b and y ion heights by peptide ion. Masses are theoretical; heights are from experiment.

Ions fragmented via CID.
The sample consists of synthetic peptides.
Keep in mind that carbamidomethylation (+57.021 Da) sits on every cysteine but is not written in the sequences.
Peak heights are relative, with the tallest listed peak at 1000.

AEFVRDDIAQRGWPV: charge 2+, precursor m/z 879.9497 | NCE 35
(348.1554, 30)(b3) (401.2183, 10)(y3) (447.2238, 20)(b4) (603.3250, 80)(b5) (614.3409, 50)(y5) (651.3335, 170)(b11^2) (656.8415, 40)(y11^2) (679.8442, 140)(b12^2) (706.3757, 40)(y12^2) (718.3519, 440)(b6)
(742.3995, 70)(y6) (772.8839, 340)(b13^2) (779.9099, 1000)(y13^2) (813.4366, 150)(y7) (821.4102, 120)(b14^2) (833.3788, 930)(b7) (844.4312, 40)(y14^2) (926.5207, 920)(y8) (946.4629, 100)(b8) (1017.5000, 80)(b9)
(1041.5476, 440)(y9) (1145.5586, 100)(b10) (1156.5746, 170)(y10)

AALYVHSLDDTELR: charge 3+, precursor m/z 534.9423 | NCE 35
(256.1656, 40)(b3) (288.2030, 20)(y2) (417.2456, 20)(y3) (419.2289, 30)(b4) (428.2398, 40)(b8^2) (485.7533, 40)(b9^2) (518.2933, 30)(y4) (543.2667, 40)(b10^2) (592.7990, 110)(y10^2) (593.7906, 100)(b11^2)
(633.3203, 30)(y5) (658.3119, 20)(b12^2) (674.3306, 460)(y11^2) (730.8726, 1000)(y12^2) (748.3472, 70)(y6) (766.3912, 70)(y13^2)

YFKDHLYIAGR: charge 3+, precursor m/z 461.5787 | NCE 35
(175.1190, 70)(y1) (232.1404, 60)(y2) (277.6341, 110)(b4^2) (290.1661, 50)(y5^2) (303.1775, 320)(y3) (311.1390, 190)(b2) (346.1635, 90)(b5^2) (346.7081, 190)(y6^2) (402.7056, 580)(b6^2) (415.2376, 100)(y7^2)
(416.2616, 920)(y4) (439.2340, 50)(b3) (472.7511, 80)(y8^2) (484.2372, 340)(b7^2) (536.7985, 620)(y9^2) (540.7793, 170)(b8^2) (554.2609, 50)(b4) (576.2979, 80)(b9^2) (579.3250, 1000)(y5) (604.8086, 20)(b10^2)
(610.3328, 570)(y10^2) (691.3198, 290)(b5) (692.4090, 230)(y6) (804.4039, 100)(b6) (829.4679, 30)(y7) (944.4948, 20)(y8) (967.4672, 10)(b7)

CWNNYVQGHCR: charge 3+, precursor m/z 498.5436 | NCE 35
(175.1190, 40)(y1) (236.6079, 20)(y3^2) (265.1186, 40)(y4^2) (329.1479, 90)(y5^2) (335.1496, 60)(y2) (347.1172, 130)(b2) (378.6821, 90)(y6^2) (460.2138, 120)(y7^2) (461.1602, 60)(b3) (472.2085, 70)(y3)
(517.2352, 180)(y8^2) (529.2300, 240)(y4) (574.2567, 1000)(y9^2) (575.2031, 200)(b4) (580.2405, 50)(b9^2) (657.2886, 360)(y5) (660.2559, 30)(b10^2) (667.2964, 140)(y10^2) (738.2664, 220)(b5) (756.3570, 60)(y6)
(837.3348, 30)(b6)

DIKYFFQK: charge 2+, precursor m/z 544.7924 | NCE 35
(229.1183, 30)(b2) (275.1714, 30)(y2) (285.1577, 20)(y4^2) (357.2133, 30)(b3) (407.7103, 20)(b6^2) (422.2398, 220)(y3) (430.7369, 800)(y6^2) (471.7396, 30)(b7^2) (487.2789, 1000)(y7^2) (520.2766, 110)(b4)
(569.3082, 190)(y4) (667.3450, 70)(b5) (732.3715, 780)(y5) (814.4134, 40)(b6) (860.4665, 280)(y6) (942.4720, 70)(b7)

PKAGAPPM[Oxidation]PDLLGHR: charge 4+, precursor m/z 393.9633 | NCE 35
(156.5926, 10)(y2^2) (175.1190, 20)(y1) (185.1033, 40)(y3^2) (199.1273, 20)(y5^3) (213.1290, 100)(b5^2) (226.1550, 80)(b2) (241.6453, 50)(y4^2) (261.6554, 240)(b6^2) (269.8206, 60)(y7^3) (297.1921, 20)(b3)
(298.1874, 120)(y5^2) (310.1818, 120)(b7^2) (312.1779, 30)(y2) (351.1833, 120)(y9^3) (354.2136, 10)(b4) (369.1993, 390)(y3) (383.6995, 1000)(b8^2) (404.2272, 640)(y7^2) (407.2133, 20)(y11^3) (425.2507, 250)(b5)
(426.2204, 60)(y12^3) (449.8994, 30)(y13^3) (466.9115, 20)(b14^3) (477.7449, 150)(y8^2) (482.2834, 130)(y4) (489.7393, 180)(b10^2) (492.5978, 30)(y14^3) (522.3035, 30)(b6) (526.2713, 730)(y9^2) (546.2813, 270)(b11^2)
(574.7977, 110)(y10^2) (595.3674, 70)(y5) (610.3162, 10)(y11^2) (638.8270, 20)(y12^2) (710.3944, 20)(y6) (807.4471, 50)(y7)

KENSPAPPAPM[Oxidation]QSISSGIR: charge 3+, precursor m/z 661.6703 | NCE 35
(411.2112, 20)(b8^2) (432.2565, 20)(y4) (446.7298, 20)(b9^2) (519.2885, 70)(y5) (546.2793, 1000)(y10^2) (568.7739, 20)(b11^2) (627.3097, 150)(b6) (630.3243, 30)(y12^2) (632.3726, 50)(y6) (676.3192, 20)(b13^2)
(678.8506, 190)(y13^2) (719.4046, 50)(y7) (724.3624, 60)(b7) (732.8612, 40)(b14^2) (762.8956, 40)(y15^2) (776.3772, 20)(b15^2) (806.4116, 20)(y16^2) (847.4632, 50)(y8) (848.4040, 30)(b17^2) (892.4523, 370)(b9)
(1091.5514, 50)(y10)

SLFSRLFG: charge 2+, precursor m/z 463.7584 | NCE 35
(201.1234, 300)(b2) (223.1077, 130)(y2) (336.1918, 20)(y3) (348.1918, 80)(b3) (352.7081, 30)(b6^2) (363.7003, 260)(y6^2) (420.2423, 10)(y7^2) (426.2423, 600)(b7^2) (435.2238, 50)(b4) (492.2929, 30)(y4)
(579.3250, 200)(y5) (591.3250, 30)(b5) (704.4090, 250)(b6) (726.3933, 1000)(y6)